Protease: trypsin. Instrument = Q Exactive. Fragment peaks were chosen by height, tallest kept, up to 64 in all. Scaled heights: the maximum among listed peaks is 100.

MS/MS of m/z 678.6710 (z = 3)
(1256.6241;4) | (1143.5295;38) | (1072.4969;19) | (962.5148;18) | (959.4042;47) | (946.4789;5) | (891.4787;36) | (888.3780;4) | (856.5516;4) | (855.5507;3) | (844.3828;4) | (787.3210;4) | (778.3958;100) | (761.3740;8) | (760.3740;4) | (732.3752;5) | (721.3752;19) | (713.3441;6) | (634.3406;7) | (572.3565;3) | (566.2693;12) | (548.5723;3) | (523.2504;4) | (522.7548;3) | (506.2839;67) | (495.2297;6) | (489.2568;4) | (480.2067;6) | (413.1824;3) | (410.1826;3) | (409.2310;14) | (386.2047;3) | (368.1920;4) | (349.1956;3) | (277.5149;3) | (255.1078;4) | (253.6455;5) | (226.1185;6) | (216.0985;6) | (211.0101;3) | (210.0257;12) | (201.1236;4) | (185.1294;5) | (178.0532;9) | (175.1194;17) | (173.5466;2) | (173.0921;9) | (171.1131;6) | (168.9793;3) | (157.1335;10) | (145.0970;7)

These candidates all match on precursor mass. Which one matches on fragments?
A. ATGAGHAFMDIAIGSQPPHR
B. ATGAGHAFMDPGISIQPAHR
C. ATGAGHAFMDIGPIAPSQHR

A, i.e. ATGAGHAFMDIAIGSQPPHR. Matched ions (b and y): 19 for A, 8 for B and 10 for C.

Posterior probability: 0.99
Ion assignments:
y1 175.12
y3 409.23
y4 506.28
y4^2 253.65
y5 634.34
y6 721.38
y7 778.40
y8 891.48
y9 962.51
b2 173.09
b6 495.23
b7 566.27
b8 713.34
b9 844.38
b10 959.40
b10^2 480.21
b11 1072.50
b12 1143.53
b13 1256.62
y4-17 489.26
y7-17 761.37
a2 145.10
IA-28 internal 157.13
IG internal 171.11
IA internal 185.13
SQ internal 216.10
QP internal 226.12
IGSQ internal 386.20